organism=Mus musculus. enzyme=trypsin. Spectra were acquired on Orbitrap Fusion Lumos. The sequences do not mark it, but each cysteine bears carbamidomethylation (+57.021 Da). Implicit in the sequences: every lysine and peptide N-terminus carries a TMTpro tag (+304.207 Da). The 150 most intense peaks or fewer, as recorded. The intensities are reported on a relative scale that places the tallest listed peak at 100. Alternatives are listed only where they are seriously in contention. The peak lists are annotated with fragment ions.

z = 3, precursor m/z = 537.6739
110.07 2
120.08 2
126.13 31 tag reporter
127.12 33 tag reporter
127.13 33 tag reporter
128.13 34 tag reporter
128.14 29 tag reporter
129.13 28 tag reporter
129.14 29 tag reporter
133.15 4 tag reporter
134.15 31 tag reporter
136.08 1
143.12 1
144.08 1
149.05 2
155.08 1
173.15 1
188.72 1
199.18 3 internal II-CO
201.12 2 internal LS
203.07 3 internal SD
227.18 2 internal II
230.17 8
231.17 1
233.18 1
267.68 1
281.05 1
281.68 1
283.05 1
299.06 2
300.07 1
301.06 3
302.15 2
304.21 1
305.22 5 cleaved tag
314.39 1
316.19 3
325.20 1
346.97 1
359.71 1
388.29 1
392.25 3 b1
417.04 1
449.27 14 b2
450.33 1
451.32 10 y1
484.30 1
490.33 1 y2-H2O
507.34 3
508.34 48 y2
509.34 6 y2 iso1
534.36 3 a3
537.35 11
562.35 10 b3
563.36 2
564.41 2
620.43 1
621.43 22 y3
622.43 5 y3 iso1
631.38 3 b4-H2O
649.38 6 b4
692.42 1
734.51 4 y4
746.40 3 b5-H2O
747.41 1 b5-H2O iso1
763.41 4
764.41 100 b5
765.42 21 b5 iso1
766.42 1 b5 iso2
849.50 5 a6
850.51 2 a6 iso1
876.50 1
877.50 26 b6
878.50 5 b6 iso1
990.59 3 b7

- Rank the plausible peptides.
  SGLSDIILGK
Probability: 99%

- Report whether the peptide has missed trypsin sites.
  The peptide contains none.

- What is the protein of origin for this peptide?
  Epidermal growth factor receptor substrate 15-like 1 (Eps15l1, Q60902), residues 46 to 55.

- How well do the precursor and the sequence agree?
  By calculation the m/z is 537.6706, which means an error of +6.1 ppm.

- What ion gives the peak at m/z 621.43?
  The identity of the m/z 621.43 peak is y3: the last 3 residues (LGK), charge 1+.